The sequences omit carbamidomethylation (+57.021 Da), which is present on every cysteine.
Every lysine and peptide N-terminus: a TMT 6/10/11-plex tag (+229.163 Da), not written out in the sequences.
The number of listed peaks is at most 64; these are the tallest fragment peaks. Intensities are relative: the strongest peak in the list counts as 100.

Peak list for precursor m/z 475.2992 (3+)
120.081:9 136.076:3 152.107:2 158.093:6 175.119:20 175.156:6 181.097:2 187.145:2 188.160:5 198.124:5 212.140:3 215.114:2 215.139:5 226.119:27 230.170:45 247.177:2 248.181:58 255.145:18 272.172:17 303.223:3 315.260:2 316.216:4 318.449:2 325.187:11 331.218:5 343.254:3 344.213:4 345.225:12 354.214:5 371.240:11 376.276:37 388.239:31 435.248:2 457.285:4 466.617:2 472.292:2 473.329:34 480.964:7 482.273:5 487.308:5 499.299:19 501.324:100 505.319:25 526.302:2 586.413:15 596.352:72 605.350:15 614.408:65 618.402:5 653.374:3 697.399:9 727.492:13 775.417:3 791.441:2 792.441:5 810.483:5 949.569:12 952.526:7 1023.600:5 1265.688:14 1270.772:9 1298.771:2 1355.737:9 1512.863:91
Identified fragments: b_3 (501.324) | y_5 (596.352) | b_4 (614.408) | whole tag (230.170) | a_3 (473.329) | b_2 (388.239) | int. PQ (226.119) | y_1 (175.119) | y_4 (499.299) | y_2-NH3 (255.145) | y_2 (272.172) | a_4 (586.413) | b_5 (727.492) | y_3 (371.240) | int. PQV (325.187) | y_6 (697.399) | y_1-NH3 (158.093) | b_1 (331.218) | y_4-NH3 (482.273) | y_3-NH3 (354.214) | int. PQ-CO (198.124) | y_7 (810.483) | int. LT (215.139) | a_1 (303.223) | int. LT-CO (187.145)
Peptide matches: {"TGLILTPQVPR": 0.99}
Mods: only the fixed ones
Monoisotopic mass: 1422.8761 Da
Share of listed intensity explained: 58%
Bonds covered: 10 of 10

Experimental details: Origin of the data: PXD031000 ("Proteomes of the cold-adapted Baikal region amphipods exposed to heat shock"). The study compares the proteome response to acute heat shock in three amphipod species, two cold-adapted endemics and one widespread Holarctic species. Animals acclimated at 6 °C were exposed to 24.6 °C or kept at 6 °C for 24 h, with additional pre-exposure controls and a pooled reference, multiplexed by TMT 10-plex labelling. Sample details: organism: Eulimnogammarus verrucosus; material: whole body; mixed conditions: heat shock (24.6 °C, 24 h), control 6 °C before and after exposition, pooled reference. Proteins were cut into peptides with trypsin. Spectrometer: Q Exactive. Fragment peaks have been charge-reduced to 1+ wherever their charge could be determined.